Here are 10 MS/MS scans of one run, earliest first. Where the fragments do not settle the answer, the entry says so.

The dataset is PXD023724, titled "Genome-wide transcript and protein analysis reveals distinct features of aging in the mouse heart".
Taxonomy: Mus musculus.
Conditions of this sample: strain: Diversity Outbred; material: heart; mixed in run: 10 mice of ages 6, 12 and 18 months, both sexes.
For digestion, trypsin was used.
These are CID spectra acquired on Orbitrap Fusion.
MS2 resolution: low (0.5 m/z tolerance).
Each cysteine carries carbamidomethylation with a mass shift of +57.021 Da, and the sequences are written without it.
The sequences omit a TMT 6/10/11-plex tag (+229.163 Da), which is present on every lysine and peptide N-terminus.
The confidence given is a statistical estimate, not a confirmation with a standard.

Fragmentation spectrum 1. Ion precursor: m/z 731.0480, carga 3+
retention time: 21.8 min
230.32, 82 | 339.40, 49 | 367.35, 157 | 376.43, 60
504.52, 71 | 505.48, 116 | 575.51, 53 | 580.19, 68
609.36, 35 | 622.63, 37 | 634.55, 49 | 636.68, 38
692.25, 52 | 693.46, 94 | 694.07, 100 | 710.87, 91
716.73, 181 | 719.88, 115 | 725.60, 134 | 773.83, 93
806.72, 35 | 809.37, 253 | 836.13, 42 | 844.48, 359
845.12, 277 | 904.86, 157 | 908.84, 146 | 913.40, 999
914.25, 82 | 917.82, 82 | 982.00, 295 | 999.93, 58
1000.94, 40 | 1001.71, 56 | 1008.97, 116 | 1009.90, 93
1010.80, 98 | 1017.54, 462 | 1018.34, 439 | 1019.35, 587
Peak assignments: -
Shortlist: unassigned
Neutral mass: 2190.122 Da

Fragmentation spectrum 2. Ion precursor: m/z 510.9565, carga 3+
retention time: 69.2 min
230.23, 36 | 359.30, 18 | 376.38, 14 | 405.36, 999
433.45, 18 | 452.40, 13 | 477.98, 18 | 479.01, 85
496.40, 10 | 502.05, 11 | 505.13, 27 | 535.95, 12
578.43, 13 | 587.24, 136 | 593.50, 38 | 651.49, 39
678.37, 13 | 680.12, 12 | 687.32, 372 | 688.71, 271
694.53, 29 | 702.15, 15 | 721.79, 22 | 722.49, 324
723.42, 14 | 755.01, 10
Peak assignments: -
Shortlist: not identified
Neutral mass: 1529.848 Da

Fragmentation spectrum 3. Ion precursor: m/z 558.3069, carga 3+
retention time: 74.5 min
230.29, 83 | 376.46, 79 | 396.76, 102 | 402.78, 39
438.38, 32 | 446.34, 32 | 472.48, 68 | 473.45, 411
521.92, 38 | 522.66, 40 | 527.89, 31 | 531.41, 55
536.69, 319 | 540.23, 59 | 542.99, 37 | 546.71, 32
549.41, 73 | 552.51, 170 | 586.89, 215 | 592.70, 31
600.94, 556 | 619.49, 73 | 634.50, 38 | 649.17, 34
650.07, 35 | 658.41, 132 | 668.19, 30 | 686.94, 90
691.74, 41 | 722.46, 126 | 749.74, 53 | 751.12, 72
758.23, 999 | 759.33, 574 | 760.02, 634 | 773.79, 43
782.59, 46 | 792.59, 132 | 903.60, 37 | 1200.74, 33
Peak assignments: {"376.46": "y1", "473.45": "y2", "792.59": "y5", "396.76": "y5^2+", "446.34": "y6^2+", "527.89": "y7^2+", "658.41": "y9^2+", "686.94": "y10^2+", "472.48": "b3", "619.49": "b4", "782.59": "b5", "1200.74": "b9", "600.94": "b9^2+", "552.51": "prec-H2O^3+"}
Shortlist: {"AGNFYVPAEPK + a sodium ion in place of a proton (+21.982 Da) (site open)": "90%"}
Protein match: Large ribosomal subunit protein uL30 (Rpl7, P14148); Location: 100-110; Neutral mass: 1671.899 Da

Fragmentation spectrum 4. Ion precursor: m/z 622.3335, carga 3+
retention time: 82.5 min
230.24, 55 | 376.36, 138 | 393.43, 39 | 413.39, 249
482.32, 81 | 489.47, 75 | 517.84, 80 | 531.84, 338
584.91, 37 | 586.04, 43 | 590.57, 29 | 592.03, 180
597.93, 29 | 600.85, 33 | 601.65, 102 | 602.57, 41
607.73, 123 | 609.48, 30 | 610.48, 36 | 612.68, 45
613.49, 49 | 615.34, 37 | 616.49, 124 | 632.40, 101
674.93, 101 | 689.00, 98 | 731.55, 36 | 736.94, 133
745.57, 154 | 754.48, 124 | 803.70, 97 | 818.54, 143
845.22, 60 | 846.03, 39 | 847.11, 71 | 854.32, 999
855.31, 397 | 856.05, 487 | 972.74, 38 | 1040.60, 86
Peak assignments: {"376.36": "y1", "489.47": "y2", "803.70": "y5", "584.91": "y8^2+", "736.94": "y11^2+", "393.43": "b1", "531.84": "b7^2+", "632.40": "b9^2+", "689.00": "b10^2+", "745.57": "b11^2+", "616.49": "prec-H2O^3+"}
Shortlist: {"YSGCLTESNLIK with a sodium ion in place of a proton (+21.982 Da); the site is not settled": "40%", "something else": "60%"}
Neutral mass: 1863.979 Da

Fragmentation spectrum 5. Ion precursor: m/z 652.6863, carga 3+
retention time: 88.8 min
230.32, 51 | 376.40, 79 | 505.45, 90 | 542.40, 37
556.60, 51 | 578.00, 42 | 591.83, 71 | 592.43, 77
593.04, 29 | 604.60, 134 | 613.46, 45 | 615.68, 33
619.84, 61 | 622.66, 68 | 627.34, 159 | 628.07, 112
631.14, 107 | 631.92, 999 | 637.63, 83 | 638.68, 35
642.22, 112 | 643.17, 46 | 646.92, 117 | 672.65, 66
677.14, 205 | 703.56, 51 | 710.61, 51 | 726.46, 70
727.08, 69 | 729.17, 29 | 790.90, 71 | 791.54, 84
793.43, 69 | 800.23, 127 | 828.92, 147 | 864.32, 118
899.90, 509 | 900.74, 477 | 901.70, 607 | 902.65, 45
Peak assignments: -
Shortlist: unknown
Neutral mass: 1955.037 Da

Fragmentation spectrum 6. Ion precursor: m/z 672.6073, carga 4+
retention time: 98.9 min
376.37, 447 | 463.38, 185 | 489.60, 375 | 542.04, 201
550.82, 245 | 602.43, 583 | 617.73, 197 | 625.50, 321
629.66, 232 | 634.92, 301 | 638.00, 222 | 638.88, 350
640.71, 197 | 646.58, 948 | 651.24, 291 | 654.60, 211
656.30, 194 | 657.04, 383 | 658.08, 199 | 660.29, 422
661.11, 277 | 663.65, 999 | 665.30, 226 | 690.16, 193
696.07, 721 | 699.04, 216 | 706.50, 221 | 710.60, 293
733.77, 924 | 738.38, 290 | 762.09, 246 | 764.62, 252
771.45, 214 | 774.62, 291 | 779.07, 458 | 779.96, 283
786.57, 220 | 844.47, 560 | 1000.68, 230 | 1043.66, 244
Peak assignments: {"376.37": "y1", "489.60": "y2", "602.43": "y3", "463.38": "y6^2+", "646.58": "y10^2+", "710.60": "y11^2+", "779.07": "y12^2+", "844.47": "y13^2+", "638.88": "y15^3+", "774.62": "b6", "1000.68": "b8", "634.92": "b10^2+", "699.04": "b11^2+", "1043.66": "b18^2+", "690.16": "b11-H2O^2+"}
Shortlist: {"GSTSPDLLMHQGPPDTAEIIK with a sodium ion in place of a proton (+21.982 Da) (unlocalised)": "90%"}
Neutral mass: 2686.400 Da

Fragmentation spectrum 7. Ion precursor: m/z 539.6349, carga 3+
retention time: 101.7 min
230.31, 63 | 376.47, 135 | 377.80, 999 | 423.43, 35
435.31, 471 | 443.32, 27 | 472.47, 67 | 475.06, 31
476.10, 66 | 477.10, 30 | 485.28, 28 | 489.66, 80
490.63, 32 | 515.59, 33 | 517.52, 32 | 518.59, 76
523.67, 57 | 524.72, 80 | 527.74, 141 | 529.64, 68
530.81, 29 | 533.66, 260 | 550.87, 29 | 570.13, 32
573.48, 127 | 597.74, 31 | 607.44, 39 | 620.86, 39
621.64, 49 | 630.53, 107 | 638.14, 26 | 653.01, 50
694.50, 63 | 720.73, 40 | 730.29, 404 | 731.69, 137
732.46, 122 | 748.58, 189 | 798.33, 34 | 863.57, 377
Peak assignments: {"376.47": "y1", "489.66": "y2", "435.31": "y6^2+", "573.48": "y8^2+", "638.14": "y9^2+", "748.58": "b4", "443.32": "b5^2+", "515.59": "b7^2+", "621.64": "b9^2+", "490.63": "y2 iso1"}
Shortlist: {"LEFEDGSVLK + a sodium ion in place of a proton (+21.982 Da) (site open)": "90%"}
Protein match: Ubiquitin carboxyl-terminal hydrolase isozyme L1 (Uchl1, Q9R0P9); Location: 106-115; Neutral mass: 1615.883 Da

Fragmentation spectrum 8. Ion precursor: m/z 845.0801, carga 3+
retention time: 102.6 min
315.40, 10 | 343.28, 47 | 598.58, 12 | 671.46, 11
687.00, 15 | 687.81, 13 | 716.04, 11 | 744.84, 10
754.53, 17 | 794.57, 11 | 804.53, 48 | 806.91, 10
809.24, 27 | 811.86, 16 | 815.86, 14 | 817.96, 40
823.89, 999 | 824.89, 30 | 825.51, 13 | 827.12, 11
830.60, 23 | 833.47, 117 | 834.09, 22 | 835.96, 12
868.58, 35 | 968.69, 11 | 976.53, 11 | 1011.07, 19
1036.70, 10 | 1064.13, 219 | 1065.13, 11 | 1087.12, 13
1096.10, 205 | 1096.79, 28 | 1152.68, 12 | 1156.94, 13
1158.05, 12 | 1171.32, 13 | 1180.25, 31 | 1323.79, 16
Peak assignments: {"868.58": "y7", "809.24": "y14^2+", "1096.10": "y20^2+", "343.28": "b1", "833.47": "b14^2+", "1180.25": "b20^2+"}
Shortlist: {"IPSAVGYQPTLATDMGTM(ox)QER + a sodium ion in place of a proton (+21.982 Da) (site open)": "20%", "IPSAVGYQPTLATDM(ox)GTMQER with a sodium ion in place of a proton (+21.982 Da) (unlocalised)": "20%", "something else": "60%"}
The doubt is over which residue is modified.
Neutral mass: 2532.218 Da

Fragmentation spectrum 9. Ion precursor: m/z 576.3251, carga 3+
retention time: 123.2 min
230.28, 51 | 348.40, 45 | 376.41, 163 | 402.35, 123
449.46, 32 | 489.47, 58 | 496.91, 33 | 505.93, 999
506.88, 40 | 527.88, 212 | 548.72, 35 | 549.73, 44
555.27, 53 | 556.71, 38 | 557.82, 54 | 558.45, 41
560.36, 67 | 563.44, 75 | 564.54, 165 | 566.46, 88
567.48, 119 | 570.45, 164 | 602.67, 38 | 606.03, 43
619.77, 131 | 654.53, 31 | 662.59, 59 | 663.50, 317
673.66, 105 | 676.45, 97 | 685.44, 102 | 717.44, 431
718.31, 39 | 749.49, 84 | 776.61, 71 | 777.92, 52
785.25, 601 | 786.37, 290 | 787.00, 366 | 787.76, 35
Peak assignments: {"376.41": "y1", "602.67": "y3", "673.66": "y4", "505.93": "y7^2+", "663.50": "y10^2+", "402.35": "b2", "717.44": "b5", "527.88": "b8^2+", "676.45": "b11^2+", "654.53": "y10-H2O^2+", "619.77": "b10^2+ or y9^2+", "570.45": "prec-H2O^3+", "718.31": "b5 iso1"}
Shortlist: {"GDSLDSVEALIK plus a sodium ion in place of a proton (+21.982 Da), site not determined": "45%", "GDSLDSVEALLK and a sodium ion in place of a proton (+21.982 Da), position not fixed by the fragments": "45%"}
The sequence fits with Ile and with Leu.
Neutral mass: 1725.953 Da

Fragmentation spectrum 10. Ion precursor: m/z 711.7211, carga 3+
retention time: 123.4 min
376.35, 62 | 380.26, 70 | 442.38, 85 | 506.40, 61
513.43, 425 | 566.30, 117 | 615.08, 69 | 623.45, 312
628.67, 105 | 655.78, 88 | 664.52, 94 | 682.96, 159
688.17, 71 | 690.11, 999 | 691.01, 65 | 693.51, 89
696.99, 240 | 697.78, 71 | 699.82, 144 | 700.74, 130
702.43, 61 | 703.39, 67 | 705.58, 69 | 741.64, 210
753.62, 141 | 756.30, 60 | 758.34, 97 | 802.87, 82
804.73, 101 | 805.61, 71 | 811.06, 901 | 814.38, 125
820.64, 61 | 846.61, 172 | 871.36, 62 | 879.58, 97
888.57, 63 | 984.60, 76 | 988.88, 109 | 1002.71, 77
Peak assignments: {"442.38": "y4", "513.43": "y5", "628.67": "y6", "741.64": "y7", "888.57": "y8", "1002.71": "y9", "380.26": "b4^2+", "984.60": "b7", "623.45": "b9^2+", "696.99": "b10^2+", "753.62": "b11^2+", "811.06": "b12^2+", "846.61": "b13^2+", "566.30": "b8^2+ or y10-H2O^2+"}
Shortlist: {"RIMEGPAFNFLDAPAVR": "99%"}
Mods: only the fixed ones; Molecular formula: C94[13C]4H154N25[15N]O25S; Precursor error: +0.5 ppm; Protein match: Pyruvate dehydrogenase E1 component subunit beta, mitochondrial (Pdhb, Q9D051); Location: 308-324; Neutral mass: 2132.141 Da; Order not shown by the fragments: R1-E4, G5-A7, P14-R17